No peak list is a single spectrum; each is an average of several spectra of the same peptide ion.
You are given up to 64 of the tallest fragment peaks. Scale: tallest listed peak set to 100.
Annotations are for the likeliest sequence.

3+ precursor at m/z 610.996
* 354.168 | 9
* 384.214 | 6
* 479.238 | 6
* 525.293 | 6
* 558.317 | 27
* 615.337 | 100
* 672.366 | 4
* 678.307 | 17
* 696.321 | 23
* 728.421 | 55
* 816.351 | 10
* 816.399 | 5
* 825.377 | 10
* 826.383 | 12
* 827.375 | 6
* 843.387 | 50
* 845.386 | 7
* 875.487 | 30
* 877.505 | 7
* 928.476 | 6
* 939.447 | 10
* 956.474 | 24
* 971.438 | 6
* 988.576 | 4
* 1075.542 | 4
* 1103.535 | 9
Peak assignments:
- QQP internal, 354.168
- y(6), 558.317
- y(7), 615.337
- b(7)-H2O, 678.307
- b(7), 696.321
- y(8), 728.421
- b(8)-H2O, 825.377
- b(8), 843.387
- y(9), 875.487
- a(9), 928.476
- b(9)-NH3, 939.447
- b(9), 956.474
- y(10), 988.576
- a(10), 1075.542
- b(10), 1103.535
ID: PQQPTGSFLFLGPTGVGK (90%)
Calculated monoisotopic mass: 1829.9676 Da
Matched intensity: 84%
Order not shown by the fragments: P1-S7, P13-K18

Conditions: Sample from Zea mays. Dissociation method: CID.